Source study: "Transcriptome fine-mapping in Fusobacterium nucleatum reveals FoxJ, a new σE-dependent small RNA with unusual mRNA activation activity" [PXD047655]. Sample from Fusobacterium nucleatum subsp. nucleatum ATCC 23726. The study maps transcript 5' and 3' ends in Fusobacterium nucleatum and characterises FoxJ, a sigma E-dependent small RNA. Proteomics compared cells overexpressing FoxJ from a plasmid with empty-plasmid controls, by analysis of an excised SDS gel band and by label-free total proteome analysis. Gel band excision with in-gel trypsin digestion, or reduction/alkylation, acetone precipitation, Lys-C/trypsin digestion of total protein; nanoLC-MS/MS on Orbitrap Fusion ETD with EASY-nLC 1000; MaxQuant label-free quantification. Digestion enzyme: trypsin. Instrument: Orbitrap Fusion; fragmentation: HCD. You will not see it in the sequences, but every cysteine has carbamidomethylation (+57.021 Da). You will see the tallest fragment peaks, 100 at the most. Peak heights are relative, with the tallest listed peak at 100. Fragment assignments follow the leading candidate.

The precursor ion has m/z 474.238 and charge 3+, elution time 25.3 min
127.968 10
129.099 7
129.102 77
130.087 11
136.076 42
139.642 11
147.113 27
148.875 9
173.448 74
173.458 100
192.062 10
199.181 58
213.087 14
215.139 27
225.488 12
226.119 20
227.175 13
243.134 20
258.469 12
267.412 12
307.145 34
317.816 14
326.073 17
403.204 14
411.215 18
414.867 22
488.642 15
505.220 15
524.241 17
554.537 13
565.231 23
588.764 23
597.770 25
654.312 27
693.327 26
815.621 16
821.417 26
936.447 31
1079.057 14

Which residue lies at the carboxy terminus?
K = lysine.

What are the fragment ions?
y1 +K: 147.113
y2 +C: 307.145
y4 +EE: 565.231
y5 +K: 693.327
y6 +K: 821.417
y6²⁺: 411.215
y7 +N[Deamidated]: 936.447
y9²⁺ +EE: 597.770
y10²⁺ +L: 654.312
b2 +IL: 227.175
y1-H2O: 129.102
y1-NH3: 130.087
y8-H2O²⁺: 524.241
y9-H2O²⁺: 588.764
a2: 199.181

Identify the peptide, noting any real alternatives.
ILEEN[Deamidated]KKEECK (confidence 99%)

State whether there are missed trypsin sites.
Yes, 2; the enzyme did not cut after K6 and K7.

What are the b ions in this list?
b2.

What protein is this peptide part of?
Putative UDP-3-O-[3-hydroxymyristoyl] glucosamine N-acyltransferase (lpxD2, D5RFG9), residues 93 to 103.

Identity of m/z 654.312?
The peak at m/z 654.312 is the ion y10²⁺, which here means the last 10 residues (LEENKKEECK), charge 2+.